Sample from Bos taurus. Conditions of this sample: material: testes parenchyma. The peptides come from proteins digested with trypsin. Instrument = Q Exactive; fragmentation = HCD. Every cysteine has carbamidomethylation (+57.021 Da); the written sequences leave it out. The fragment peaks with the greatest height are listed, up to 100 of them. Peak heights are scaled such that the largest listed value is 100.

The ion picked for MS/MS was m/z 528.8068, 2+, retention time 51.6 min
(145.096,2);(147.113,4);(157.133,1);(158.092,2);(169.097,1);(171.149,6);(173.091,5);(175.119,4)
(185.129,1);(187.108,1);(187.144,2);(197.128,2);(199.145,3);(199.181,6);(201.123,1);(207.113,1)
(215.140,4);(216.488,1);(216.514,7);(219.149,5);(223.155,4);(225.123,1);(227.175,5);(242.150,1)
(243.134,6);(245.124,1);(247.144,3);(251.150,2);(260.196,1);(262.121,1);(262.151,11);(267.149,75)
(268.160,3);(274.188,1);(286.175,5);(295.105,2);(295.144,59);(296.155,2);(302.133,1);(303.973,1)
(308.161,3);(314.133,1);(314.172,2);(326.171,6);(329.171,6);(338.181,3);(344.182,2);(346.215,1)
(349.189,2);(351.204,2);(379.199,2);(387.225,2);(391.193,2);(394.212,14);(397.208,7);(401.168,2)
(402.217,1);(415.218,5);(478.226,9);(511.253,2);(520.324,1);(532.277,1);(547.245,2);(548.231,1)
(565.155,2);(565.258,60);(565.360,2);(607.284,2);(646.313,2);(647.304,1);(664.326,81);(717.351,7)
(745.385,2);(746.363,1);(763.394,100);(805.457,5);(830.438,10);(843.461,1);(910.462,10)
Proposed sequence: LLLGQEEVR
Confidence in the match: probable
Mods: none; Elemental formula: C46H81N13O15; Precursor error: +1.5 ppm; Intensity explained: 6%; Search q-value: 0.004; Protein: Chondroitin sulfate proteoglycan 4 (CSPG4, F1MY84); Protein positions: 87-95; Organism: Bos taurus; Measured neutral mass: 1055.599 Da
What each peak is: 158.092 = y1-NH3, 175.119 = y1, 199.181 = a2, 227.175 = b2, 274.188 = y2, 532.277 = y4, 717.351 = y6, 830.438 = y7
Probably mixed in: FFVVSSESR (2+, m/z 529.27): 262.151 = y2, 295.144 = b2, 391.193 = y3, 394.212 = b3, 478.226 = y4, 565.258 = y5, 664.326 = y6, 763.394 = y7, 910.462 = y8